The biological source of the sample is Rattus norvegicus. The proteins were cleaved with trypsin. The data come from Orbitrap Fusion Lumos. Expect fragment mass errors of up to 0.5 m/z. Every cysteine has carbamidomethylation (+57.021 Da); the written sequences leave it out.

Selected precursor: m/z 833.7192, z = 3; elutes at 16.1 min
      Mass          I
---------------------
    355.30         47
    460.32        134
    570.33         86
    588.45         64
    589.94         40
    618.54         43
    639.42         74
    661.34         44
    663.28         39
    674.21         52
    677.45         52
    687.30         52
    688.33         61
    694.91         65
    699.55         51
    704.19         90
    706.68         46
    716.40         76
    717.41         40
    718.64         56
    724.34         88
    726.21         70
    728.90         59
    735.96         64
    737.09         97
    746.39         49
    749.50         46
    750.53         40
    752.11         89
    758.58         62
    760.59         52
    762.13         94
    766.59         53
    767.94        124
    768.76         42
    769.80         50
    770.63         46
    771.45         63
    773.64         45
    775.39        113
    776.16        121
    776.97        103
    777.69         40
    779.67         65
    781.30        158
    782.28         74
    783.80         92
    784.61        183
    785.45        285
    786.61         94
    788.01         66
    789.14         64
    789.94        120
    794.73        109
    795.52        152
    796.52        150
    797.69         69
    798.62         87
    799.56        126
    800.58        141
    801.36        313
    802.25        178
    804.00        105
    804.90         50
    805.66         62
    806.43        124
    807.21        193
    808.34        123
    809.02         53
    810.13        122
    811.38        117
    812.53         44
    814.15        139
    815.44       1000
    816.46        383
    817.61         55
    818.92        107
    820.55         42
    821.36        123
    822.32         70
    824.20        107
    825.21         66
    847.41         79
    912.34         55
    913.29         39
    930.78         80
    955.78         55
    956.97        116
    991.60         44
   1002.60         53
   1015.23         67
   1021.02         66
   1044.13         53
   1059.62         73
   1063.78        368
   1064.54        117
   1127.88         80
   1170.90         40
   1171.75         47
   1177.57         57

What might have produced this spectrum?
SASKSESEGTEESMETLQKPSEK, 0.99

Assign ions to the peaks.
ion	m/z
y4	460.32
y5-H2O	570.33
y5	588.45
b7	677.45
y12++	704.19
y6	716.40
y6 iso1	717.41
y21+++	781.30
b15++	785.45
b8	806.43
y7-H2O	811.38
y14++	818.92
y15++	847.41
y9	1059.62
y19++	1063.78

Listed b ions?
b7, b8 and b15.

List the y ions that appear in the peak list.
y4, y5, y6, y9, y12, y14, y15, y19 and y21.

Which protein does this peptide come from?
Nucleolar RNA helicase 2 (Ddx21, Q3B8Q1), residues 7 to 29 (shared; other genes: 1).

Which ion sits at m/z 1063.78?
The ion observed at m/z 1063.78 is y19++. It represents the last 19 residues (SESEGTEESMETLQKPSEK), charge 2+.